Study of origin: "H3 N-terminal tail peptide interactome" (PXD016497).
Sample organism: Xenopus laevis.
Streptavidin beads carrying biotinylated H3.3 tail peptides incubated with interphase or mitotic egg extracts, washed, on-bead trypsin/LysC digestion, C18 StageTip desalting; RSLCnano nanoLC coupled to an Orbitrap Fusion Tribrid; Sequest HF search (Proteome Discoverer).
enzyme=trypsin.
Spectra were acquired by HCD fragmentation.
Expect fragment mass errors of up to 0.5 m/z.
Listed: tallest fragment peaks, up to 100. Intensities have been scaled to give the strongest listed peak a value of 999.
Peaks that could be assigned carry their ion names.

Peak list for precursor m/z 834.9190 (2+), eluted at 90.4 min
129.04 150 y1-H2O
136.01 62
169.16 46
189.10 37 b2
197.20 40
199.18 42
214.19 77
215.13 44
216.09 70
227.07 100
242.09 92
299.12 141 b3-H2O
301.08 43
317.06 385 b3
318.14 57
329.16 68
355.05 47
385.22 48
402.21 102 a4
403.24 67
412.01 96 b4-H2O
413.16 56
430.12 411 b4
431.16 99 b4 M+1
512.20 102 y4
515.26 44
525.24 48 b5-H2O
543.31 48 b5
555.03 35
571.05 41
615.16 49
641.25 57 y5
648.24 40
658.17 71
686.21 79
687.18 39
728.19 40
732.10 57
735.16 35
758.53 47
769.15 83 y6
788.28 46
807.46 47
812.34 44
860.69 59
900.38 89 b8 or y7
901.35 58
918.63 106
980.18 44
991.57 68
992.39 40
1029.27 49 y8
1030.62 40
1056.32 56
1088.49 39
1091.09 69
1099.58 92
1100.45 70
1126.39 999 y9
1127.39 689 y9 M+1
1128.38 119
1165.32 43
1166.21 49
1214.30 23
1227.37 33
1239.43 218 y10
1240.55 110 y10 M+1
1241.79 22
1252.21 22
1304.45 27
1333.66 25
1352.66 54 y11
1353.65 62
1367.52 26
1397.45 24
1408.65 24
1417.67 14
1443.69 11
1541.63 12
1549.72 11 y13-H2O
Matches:
- TSQIIPEMQEAFFK	99%
Modifications: none
Precursor error: +0.3 ppm
Backbone bonds with an ion: 8 of 13
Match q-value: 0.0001
Protein match: DNA replication licensing factor mcm4-B (mcm4-b, P30664)
Location: 292-305
Taxon: Xenopus laevis